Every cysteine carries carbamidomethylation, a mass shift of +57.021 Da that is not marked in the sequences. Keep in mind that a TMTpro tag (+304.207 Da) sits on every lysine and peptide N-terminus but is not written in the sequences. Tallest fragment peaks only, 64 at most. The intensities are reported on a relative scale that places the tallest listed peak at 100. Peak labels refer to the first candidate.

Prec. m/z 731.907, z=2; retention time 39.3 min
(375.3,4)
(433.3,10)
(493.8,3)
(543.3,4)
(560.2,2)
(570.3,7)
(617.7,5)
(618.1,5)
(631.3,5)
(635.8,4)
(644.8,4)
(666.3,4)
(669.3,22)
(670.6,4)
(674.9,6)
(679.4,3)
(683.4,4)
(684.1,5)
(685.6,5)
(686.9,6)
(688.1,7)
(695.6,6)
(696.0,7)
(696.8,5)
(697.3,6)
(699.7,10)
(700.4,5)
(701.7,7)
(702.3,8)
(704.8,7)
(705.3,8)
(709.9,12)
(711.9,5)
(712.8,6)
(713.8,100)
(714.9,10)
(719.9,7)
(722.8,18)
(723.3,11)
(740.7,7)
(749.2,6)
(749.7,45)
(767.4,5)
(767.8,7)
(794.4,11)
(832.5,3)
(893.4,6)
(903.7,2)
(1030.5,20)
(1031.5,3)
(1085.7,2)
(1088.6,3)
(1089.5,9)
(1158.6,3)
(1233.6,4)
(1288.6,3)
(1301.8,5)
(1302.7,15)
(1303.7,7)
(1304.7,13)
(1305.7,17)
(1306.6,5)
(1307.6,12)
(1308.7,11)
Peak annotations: 560.2 y5; 631.3 y6 +A; 794.4 y7 +Y; 1030.5 y9 +HV; 433.3 b1 +Q; 570.3 b2 +H; 669.3 b3 +V; 832.5 b4 +Y; 1288.6 b9; 543.3 y5-NH3; 722.8 prec-H2O 2+; 1031.5 y9 M+1
Ranked matches:
1. QHVYATVNAR	firm
Modified residues: only the fixed ones | Formula: C58[13C]7H104N18[15N]2O18 | Theoretical neutral mass: 1461.8013 Da | Backbone bonds with an ion: 6 of 9 | Protein: SIMPL domain-containing protein (KY5_1973c, A0A291Q5H4) | Protein positions: 219-228 | Observed mass: 1461.799 Da

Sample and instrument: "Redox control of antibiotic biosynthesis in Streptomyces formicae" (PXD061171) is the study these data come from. The biological material was derived from Streptomyces formicae. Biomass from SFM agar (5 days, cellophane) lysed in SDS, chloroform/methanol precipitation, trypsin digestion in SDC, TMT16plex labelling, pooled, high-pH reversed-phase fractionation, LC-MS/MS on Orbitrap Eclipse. Recorded for this sample: material: whole-cell biomass; medium: SFM agar; time: 5 days growth. Peptides were generated by digestion with trypsin. Precursors were fragmented using CID; instrument: Orbitrap Eclipse. Fragment masses are of low resolution, good to about 0.5 m/z.